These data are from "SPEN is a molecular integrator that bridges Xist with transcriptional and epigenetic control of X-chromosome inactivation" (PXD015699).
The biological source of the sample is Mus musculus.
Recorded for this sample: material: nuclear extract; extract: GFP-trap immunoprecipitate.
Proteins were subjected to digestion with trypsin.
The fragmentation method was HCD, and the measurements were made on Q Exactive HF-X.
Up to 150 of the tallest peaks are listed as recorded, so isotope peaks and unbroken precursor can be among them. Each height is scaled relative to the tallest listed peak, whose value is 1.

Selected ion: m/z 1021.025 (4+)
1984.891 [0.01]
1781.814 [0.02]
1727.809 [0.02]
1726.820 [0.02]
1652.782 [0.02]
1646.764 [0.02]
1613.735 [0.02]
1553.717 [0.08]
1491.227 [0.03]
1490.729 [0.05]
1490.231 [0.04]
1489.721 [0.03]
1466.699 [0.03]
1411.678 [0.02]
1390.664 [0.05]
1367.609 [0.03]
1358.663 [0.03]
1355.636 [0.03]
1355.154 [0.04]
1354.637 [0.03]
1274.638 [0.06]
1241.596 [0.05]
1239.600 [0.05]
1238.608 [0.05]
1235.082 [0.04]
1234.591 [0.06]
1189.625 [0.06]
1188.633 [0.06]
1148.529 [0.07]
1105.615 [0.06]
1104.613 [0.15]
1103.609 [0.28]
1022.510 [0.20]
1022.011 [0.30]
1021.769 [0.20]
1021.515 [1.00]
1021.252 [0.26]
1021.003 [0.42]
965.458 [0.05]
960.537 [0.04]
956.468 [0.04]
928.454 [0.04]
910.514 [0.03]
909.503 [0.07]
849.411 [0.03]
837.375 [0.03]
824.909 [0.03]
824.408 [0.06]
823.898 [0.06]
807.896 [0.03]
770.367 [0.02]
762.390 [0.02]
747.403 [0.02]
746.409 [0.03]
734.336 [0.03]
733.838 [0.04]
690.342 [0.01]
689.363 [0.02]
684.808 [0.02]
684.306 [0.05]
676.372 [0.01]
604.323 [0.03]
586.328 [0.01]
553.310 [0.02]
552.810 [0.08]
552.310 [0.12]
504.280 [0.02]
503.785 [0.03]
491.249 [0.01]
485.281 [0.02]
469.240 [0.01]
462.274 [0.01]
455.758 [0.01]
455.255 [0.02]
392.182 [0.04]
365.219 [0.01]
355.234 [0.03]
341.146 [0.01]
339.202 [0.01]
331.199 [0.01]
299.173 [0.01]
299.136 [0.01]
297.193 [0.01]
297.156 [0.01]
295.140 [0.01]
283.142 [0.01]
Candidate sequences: {"RQAFTPSSTMMEVFLQEKPPAVATSTAAPPPPSSPLPSK": "highly likely, 90%"}
Chemical formula: C182H290N46O56S2; Theoretical neutral mass: 4080.0700 Da; Bond coverage: 10 of 38
Explained peaks: 1103.609 y11; 1104.613 y11 isotope; 552.310 y11++; 552.810 y11++ isotope; 909.503 y9; 1105.615 y11 2nd isotope; 1238.608 b22++; 1490.729 b28++ 2nd isotope; 684.306 b12++; 1490.231 b28++ isotope; 733.838 b13++; 910.514 y9 isotope; 1489.721 b28++; 1466.699 b13; 1491.227 b28++ 3rd isotope; 734.336 b13++ isotope; 604.323 b5; 503.785 y10++; 1367.609 b12; 455.255 y9++; 553.310 y11++ 2nd isotope; 1727.809 b15 isotope; 1726.820 b15; 684.808 b12++ isotope; 1613.735 b14; 331.199 y3; 365.219 int. PPAV; 455.758 y9++ isotope; 339.202 int. PAVA